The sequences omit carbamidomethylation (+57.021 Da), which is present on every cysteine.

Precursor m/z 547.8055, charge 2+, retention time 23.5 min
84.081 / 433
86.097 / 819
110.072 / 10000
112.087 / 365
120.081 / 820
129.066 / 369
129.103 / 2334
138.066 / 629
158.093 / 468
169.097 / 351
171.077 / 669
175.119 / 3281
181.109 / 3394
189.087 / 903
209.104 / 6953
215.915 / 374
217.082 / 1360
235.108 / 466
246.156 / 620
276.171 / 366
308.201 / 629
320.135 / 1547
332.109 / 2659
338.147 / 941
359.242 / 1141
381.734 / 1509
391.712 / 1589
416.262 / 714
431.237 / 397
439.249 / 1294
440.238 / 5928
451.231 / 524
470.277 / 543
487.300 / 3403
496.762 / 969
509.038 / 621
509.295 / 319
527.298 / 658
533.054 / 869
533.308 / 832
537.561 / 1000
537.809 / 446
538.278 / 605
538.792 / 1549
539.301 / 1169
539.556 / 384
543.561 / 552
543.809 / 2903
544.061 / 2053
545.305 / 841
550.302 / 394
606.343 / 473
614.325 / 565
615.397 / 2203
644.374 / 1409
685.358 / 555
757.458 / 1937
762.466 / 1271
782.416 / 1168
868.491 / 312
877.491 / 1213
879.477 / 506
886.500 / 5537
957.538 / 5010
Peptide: HAELVEQIR - 90%
Mods: none | Bond coverage: 7 of 8 | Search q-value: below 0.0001 | Source protein: Fructose-1,6-bisphosphatase (glpX, Q0RCQ6) | Stretches of unproven order: Q7-I8
What each peak is:
84.081 / 433 (n/a)
86.097 / 819 (Imm-L/I)
110.072 / 10000 (Imm-H)
112.087 / 365 (Imm-R-NH3)
120.081 / 820 (n/a)
129.066 / 369 (n/a)
129.103 / 2334 (n/a)
138.066 / 629 (n/a)
158.093 / 468 (y1-NH3)
169.097 / 351 (n/a)
171.077 / 669 (n/a)
175.119 / 3281 (y1)
181.109 / 3394 (a2)
189.087 / 903 (n/a)
209.104 / 6953 (b2)
215.915 / 374 (n/a)
217.082 / 1360 (n/a)
235.108 / 466 (n/a)
246.156 / 620 (n/a)
276.171 / 366 (n/a)
308.201 / 629 (n/a)
320.135 / 1547 (b3-H2O)
332.109 / 2659 (n/a)
338.147 / 941 (b3)
359.242 / 1141 (n/a)
381.734 / 1509 (n/a)
391.712 / 1589 (n/a)
416.262 / 714 (y3)
431.237 / 397 (n/a)
439.249 / 1294 (n/a)
440.238 / 5928 (n/a)
451.231 / 524 (b4)
470.277 / 543 (n/a)
487.300 / 3403 (n/a)
496.762 / 969 (n/a)
509.038 / 621 (n/a)
509.295 / 319 (n/a)
527.298 / 658 (y4-H2O)
533.054 / 869 (n/a)
533.308 / 832 (n/a)
537.561 / 1000 (n/a)
537.809 / 446 (n/a)
538.278 / 605 (n/a)
538.792 / 1549 (precursor-H2O++)
539.301 / 1169 (n/a)
539.556 / 384 (n/a)
543.561 / 552 (n/a)
543.809 / 2903 (n/a)
544.061 / 2053 (n/a)
545.305 / 841 (y4)
550.302 / 394 (b5)
606.343 / 473 (n/a)
614.325 / 565 (n/a)
615.397 / 2203 (n/a)
644.374 / 1409 (y5)
685.358 / 555 (n/a)
757.458 / 1937 (y6)
762.466 / 1271 (n/a)
782.416 / 1168 (n/a)
868.491 / 312 (y7-H2O)
877.491 / 1213 (n/a)
879.477 / 506 (n/a)
886.500 / 5537 (y7)
957.538 / 5010 (y8)
Another precursor seems to contribute: TDDFKQLAR (2+), giving b2 217.082, y2 246.156, b3 332.109, y3 359.242, y4 487.300, y5 615.397, y6 762.466, y7 877.491

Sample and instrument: The sample is from Frankia alni ACN14a. Conditions of this sample: strain: ACN14a. The digest was prepared with trypsin. Mass spectrometer used: Q Exactive.